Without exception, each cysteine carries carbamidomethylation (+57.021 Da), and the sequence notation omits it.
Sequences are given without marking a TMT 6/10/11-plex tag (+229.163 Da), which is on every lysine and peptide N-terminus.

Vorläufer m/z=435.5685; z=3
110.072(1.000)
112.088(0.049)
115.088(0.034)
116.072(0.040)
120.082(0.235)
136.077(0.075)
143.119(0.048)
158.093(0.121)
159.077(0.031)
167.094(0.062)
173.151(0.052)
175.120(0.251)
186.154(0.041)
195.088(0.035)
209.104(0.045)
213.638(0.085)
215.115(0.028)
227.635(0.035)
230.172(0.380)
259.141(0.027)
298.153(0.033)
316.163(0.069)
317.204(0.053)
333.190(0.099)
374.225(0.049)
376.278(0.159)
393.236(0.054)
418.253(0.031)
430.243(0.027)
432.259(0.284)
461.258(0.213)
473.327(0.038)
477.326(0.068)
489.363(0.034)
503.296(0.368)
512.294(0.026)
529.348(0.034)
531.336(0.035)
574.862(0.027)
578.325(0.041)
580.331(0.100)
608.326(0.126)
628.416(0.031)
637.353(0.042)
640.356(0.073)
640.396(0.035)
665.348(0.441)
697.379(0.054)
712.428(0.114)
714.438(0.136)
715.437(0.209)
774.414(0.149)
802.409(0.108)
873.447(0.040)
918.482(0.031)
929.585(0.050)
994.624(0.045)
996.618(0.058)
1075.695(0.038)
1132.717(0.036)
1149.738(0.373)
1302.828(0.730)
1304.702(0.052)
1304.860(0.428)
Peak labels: 175.120 (y1), 333.190 (y3), 432.259 (y4), 503.296 (y5), 640.356 (y6), 697.379 (y7), 317.204 (b1), 374.225 (b2), 461.258 (b3), 608.326 (b4), 665.348 (b5), 802.409 (b6), 873.447 (b7), 158.093 (y1-NH3), 259.141 (y2-NH3), 316.163 (y3-NH3), 580.331 (a4), 637.353 (a5), 774.414 (a6), 1304.702 (parent), 159.077 (int GT), 167.094 (int GH-CO), 195.088 (int GH), 209.104 (int HA), 110.072 (Imm-H), 112.088 (Imm-R-NH3), 120.082 (Imm-F), 230.172 (whole tag)
Possible sequences:
  SGSFGHAVGTR, 0.99
Mods: only the fixed ones; Precursor mass error: +0.1 ppm; Explained intensity: 58%; Bond coverage: 9 of 10; Taxon: Cupriavidus necator; Order not fixed by the main ion series: G9-T10

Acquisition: In terms of species, the sample is from Cupriavidus necator H16. Conditions of this sample: strain: H16; material: cells. Digest: trypsin. The mass spectrometer used for acquisition was Q Exactive. Charge deconvolution was applied to those fragments whose charge was readable.